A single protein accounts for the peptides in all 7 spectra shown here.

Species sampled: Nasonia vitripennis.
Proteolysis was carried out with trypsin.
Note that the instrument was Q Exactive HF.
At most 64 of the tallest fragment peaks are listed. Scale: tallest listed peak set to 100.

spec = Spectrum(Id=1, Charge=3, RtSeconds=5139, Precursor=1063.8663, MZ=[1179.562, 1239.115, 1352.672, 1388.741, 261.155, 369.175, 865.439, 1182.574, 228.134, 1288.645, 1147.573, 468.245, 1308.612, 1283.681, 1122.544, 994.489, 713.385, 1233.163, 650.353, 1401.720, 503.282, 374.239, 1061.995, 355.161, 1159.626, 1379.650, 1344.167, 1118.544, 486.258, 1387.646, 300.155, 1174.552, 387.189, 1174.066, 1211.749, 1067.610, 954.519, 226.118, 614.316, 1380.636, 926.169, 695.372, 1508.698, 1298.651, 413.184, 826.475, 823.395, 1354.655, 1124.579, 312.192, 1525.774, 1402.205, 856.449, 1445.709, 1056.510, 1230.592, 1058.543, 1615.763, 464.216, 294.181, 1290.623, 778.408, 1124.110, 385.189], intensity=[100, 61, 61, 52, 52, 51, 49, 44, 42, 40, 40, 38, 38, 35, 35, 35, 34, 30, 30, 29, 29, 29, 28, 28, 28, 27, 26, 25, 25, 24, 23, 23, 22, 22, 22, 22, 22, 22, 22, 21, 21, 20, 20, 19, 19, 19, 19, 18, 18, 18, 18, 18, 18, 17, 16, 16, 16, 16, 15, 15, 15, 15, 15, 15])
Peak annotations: 228.134 int VQ, 261.155 y(2), 300.155 b(3), 369.175 b(4)-18, 374.239 y(3), 387.189 b(4), 468.245 b(5)-18, 486.258 b(5), 503.282 y(4), 614.316 b(6), 650.353 y(5), 695.372 b(7)-18, 713.385 b(7), 778.408 y(6), 826.475 b(8), 865.439 y(7), 954.519 b(9), 994.489 y(8), 1061.995 y(19)^2, 1067.610 b(10), 1118.544 y(20)^2, 1122.544 y(10), 1174.066 y(21)-17^2, 1179.562 y(11), 1182.574 y(21)^2, 1230.592 y(22)-17^2, 1239.115 y(22)^2, 1283.681 b(12), 1288.645 y(23)^2, 1308.612 y(12), 1344.167 b(25)^2, 1352.672 y(24)^2, 1379.650 y(13), 1402.205 y(25)^2, 1445.709 y(26)^2, 1508.698 y(14)
Shortlist:
#1 ADLSVQVIQLSERLEEAEGGAESQFEINK	0.99

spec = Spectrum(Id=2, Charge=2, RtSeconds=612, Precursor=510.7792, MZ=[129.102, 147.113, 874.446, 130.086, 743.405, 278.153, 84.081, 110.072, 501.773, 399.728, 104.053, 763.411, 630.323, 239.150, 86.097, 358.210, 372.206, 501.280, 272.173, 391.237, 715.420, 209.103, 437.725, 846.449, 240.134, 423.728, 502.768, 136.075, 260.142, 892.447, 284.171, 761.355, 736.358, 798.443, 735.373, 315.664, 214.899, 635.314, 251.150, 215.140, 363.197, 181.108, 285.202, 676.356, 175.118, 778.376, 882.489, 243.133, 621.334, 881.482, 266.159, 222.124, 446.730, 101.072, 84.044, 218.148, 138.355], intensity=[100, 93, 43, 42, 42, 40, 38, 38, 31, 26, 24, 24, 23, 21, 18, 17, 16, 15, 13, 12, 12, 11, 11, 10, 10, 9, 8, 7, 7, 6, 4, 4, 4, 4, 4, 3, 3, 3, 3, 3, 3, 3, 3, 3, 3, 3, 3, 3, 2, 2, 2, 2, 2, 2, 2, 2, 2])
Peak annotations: 84.044 imm. E-18, 84.081 imm. K-17, 86.097 imm. L/I, 104.053 imm. M, 129.102 y(1)-18, 130.086 y(1)-17, 147.113 y(1), 215.140 int EL-28, 243.133 int EL, 260.142 y(2)-18, 278.153 y(2), 285.202 b(2), 315.664 b(5)^2, 363.197 b(6)-18^2, 372.206 b(6)^2, 391.237 y(3), 437.725 b(7)^2, 446.730 y(7)^2, 501.280 b(4), 501.773 precursor-18^2, 621.334 y(5), 630.323 b(5), 736.358 y(6), 743.405 b(6), 846.449 a(7), 874.446 b(7), 892.447 y(7)
Shortlist:
#1 KRDTELMK	0.99

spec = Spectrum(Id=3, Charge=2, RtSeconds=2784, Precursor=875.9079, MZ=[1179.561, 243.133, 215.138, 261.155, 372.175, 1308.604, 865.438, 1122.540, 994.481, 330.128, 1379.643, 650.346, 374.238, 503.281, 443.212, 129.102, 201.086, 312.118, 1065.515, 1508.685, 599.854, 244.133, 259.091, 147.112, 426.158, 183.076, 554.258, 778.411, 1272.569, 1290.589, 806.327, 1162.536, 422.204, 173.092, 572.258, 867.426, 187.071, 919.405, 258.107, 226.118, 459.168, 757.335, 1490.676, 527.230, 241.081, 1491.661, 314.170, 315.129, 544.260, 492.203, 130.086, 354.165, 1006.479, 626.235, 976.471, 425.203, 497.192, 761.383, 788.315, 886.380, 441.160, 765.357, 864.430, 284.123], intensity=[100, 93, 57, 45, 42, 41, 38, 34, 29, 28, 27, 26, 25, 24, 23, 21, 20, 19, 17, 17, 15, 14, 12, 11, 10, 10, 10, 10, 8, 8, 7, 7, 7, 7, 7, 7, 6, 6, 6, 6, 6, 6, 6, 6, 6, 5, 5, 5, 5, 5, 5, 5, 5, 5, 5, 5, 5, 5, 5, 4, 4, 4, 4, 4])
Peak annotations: 129.102 y(1)-18, 130.086 y(1)-17, 147.112 y(1), 173.092 int EA-28, 183.076 int EA-18, 187.071 int EG, 201.086 int EA, 215.138 a(2), 241.081 int EE-18, 243.133 b(2), 258.107 int AEG, 259.091 int EE, 261.155 y(2), 312.118 int EEA-18, 315.129 int AEGG, 330.128 int EEA, 354.165 b(3)-18, 372.175 b(3), 374.238 y(3), 425.203 b(4)-18, 443.212 b(4), 459.168 int EEAE, 503.281 y(4), 544.260 a(5), 572.258 b(5), 650.346 y(5), 757.335 b(8), 761.383 y(6)-17, 778.411 y(6), 865.438 y(7), 886.380 b(9), 976.471 y(8)-18, 994.481 y(8), 1065.515 y(9), 1122.540 y(10), 1162.536 y(11)-17, 1179.561 y(11), 1290.589 y(12)-18, 1308.604 y(12), 1379.643 y(13), 1491.661 y(14)-17, 1508.685 y(14)
Shortlist:
#1 LEEAEGGAESQFEINK	0.99
Looks chimeric with: GKENHAQVQDVGEDLEQVEVM[+15.9949]QK/3 at m/z 876.08, with 422.204 y(3), 765.357 b(7), 864.430 b(8), 1006.479 y(8)

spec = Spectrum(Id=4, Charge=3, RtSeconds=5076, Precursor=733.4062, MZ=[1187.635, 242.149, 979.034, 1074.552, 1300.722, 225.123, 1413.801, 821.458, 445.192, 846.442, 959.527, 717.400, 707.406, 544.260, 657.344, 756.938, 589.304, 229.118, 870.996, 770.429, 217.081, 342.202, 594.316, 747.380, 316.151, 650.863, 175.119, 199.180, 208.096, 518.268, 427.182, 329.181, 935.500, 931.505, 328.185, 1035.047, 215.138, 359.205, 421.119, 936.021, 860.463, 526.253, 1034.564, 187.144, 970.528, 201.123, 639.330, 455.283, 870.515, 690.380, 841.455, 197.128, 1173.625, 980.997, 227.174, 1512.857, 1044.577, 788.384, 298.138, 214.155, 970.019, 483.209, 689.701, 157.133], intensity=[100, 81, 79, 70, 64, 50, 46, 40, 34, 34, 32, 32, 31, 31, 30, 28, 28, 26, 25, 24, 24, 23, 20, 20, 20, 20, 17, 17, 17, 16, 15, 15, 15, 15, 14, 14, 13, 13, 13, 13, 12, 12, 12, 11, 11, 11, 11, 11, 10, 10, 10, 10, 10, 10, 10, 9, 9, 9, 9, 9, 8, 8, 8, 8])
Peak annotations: 175.119 y(1), 199.180 int LI-28, 201.123 int EV-28, 214.155 a(2), 217.081 int SE, 225.123 b(2)-17, 227.174 int LI, 229.118 int EV, 242.149 b(2), 298.138 int SEV-18, 316.151 int SEV, 328.185 int VEV, 329.181 b(3), 342.202 int EVL, 359.205 y(7)^2, 445.192 int SEVE, 455.283 int EVLI, 518.268 y(5), 589.304 y(6), 594.316 y(11)^2, 650.863 y(12)^2, 707.406 y(13)^2, 717.400 y(7), 756.938 y(14)^2, 821.458 y(15)^2, 846.442 y(8), 870.996 y(16)^2, 959.527 y(9), 970.019 y(18)-18^2, 970.528 y(18)-17^2, 979.034 y(18)^2, 1074.552 y(10), 1187.635 y(11), 1300.722 y(12), 1413.801 y(13), 1512.857 y(14)
Shortlist:
#1 LQSEVEVLIIDLEKANGTAR	0.99

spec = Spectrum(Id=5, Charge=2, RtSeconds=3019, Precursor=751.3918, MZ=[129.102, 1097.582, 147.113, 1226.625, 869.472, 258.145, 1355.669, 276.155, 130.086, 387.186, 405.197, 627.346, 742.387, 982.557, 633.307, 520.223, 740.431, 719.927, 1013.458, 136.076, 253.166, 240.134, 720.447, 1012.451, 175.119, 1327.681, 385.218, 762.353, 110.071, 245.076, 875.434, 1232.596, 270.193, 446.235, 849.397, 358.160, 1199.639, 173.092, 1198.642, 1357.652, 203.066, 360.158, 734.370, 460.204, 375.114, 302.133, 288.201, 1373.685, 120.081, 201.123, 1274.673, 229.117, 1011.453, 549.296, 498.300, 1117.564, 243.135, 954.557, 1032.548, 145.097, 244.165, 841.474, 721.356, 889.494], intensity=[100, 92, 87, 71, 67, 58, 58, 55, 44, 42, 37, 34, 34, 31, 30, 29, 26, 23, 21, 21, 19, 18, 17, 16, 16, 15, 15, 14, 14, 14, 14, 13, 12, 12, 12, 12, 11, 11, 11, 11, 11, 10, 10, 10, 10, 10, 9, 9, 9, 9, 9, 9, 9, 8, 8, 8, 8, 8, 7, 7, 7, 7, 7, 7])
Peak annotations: 129.102 y(1)-18, 130.086 y(1)-17, 147.113 y(1), 201.123 int DL-28, 229.117 int DL, 243.135 int LE, 245.076 int DE, 253.166 b(2)-17, 258.145 y(2)-18, 270.193 b(2), 276.155 y(2), 358.160 int DLE, 385.218 b(3), 387.186 y(3)-18, 405.197 y(3), 498.300 b(4), 520.223 y(4), 549.296 b(9)^2, 627.346 b(5), 633.307 y(5), 740.431 b(6), 742.387 precursor-18^2, 762.353 y(6), 841.474 a(7), 869.472 b(7), 875.434 y(7), 954.557 a(8), 982.557 b(8), 1097.582 b(9), 1117.564 y(9), 1226.625 b(10), 1232.596 y(10), 1327.681 a(11), 1355.669 b(11)
Shortlist:
#1 IRDLELELDEEK	0.99

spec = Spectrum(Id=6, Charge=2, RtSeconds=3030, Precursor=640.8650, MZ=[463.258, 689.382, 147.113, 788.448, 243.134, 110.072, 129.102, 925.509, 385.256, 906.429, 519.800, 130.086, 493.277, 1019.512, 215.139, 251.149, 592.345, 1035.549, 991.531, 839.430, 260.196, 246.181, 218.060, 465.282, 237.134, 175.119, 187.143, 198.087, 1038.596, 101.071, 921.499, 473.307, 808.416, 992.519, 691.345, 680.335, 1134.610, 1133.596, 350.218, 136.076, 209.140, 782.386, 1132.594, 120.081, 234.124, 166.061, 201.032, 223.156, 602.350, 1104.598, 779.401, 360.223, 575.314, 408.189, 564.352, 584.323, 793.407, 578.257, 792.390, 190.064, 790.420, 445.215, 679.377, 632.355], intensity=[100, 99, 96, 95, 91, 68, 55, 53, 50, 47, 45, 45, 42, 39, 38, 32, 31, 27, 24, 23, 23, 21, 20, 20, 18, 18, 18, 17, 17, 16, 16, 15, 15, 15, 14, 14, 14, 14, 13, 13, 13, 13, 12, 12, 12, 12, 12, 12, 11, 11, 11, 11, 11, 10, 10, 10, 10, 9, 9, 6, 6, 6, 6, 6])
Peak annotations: 110.072 imm. H, 129.102 y(1)-18, 130.086 y(1)-17, 147.113 y(1), 209.140 int HV-28, 215.139 a(2), 223.156 int IH-28, 237.134 int HV, 243.134 b(2), 246.181 y(2), 251.149 int IH, 350.218 int IHV, 360.223 y(3), 463.258 y(8)^2, 465.282 a(4), 473.307 y(4), 493.277 b(4), 519.800 y(9)^2, 564.352 a(5), 575.314 y(10)-18^2, 584.323 y(10)^2, 592.345 b(5), 602.350 y(5), 632.355 precursor-17^2, 679.377 b(6), 689.382 y(6), 788.448 y(7), 808.416 b(7), 921.499 b(8), 925.509 y(8), 1035.549 b(9), 1038.596 y(9), 1134.610 b(10)
Shortlist:
#1 LEIHVSELNVK	0.99

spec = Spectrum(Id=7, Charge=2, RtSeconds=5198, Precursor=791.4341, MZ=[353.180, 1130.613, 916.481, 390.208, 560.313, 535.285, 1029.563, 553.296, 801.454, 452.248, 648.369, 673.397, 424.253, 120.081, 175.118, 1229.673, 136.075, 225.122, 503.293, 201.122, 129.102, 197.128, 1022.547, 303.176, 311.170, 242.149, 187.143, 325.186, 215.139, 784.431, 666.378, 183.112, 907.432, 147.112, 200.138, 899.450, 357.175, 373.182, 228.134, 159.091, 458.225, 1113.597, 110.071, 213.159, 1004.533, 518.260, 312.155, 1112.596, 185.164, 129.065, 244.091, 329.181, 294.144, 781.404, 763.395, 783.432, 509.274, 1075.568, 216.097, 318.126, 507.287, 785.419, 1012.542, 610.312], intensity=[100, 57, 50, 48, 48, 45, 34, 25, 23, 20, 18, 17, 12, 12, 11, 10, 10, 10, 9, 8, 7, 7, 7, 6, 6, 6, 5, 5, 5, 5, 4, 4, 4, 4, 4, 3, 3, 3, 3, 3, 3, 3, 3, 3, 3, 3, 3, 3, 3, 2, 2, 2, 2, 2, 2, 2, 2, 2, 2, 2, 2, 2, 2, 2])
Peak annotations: 175.118 y(1), 183.112 int VT-18, 187.143 int TL-28, 197.128 a(2), 200.138 int QV-28, 201.122 int VT, 215.139 int TL, 216.097 int SQ, 225.122 b(2), 228.134 int QV, 242.149 int LQ, 244.091 int DQ, 303.176 y(2), 311.170 int QVT-18, 325.186 a(3), 329.181 int QVT, 353.180 b(3), 357.175 int LDQ, 373.182 y(3)-17, 390.208 y(3), 424.253 a(4), 452.248 b(4), 458.225 int TLDQ, 503.293 y(4), 535.285 b(5)-18, 553.296 b(5), 560.313 y(5), 648.369 b(6)-18, 666.378 b(6), 673.397 y(6), 763.395 b(7)-18, 781.404 b(7), 784.431 y(7)-17, 801.454 y(7), 899.450 y(8)-17, 916.481 y(8), 1004.533 b(9)-18, 1012.542 y(9)-17, 1022.547 b(9), 1029.563 y(9), 1112.596 y(10)-18, 1113.597 y(10)-18 iso1, 1130.613 y(10), 1229.673 y(11)
Shortlist:
#1 [-17.0265]-QLQVTLDQLGISQR	0.99

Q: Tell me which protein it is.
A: Paramyosin (100114679, A0A7M7H8N9).

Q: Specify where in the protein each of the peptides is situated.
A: ADLSVQVIQLSERLEEAEGGAESQFEINK (65-93), LEEAEGGAESQFEINK (78-93), KRDTELMK (94-101), LEIHVSELNVK (180-190), LQSEVEVLIIDLEKANGTAR (349-368), QLQVTLDQLGISQR (592-605), IRDLELELDEEK (748-759).

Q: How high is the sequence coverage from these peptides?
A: 94 of its 877 residues (11%).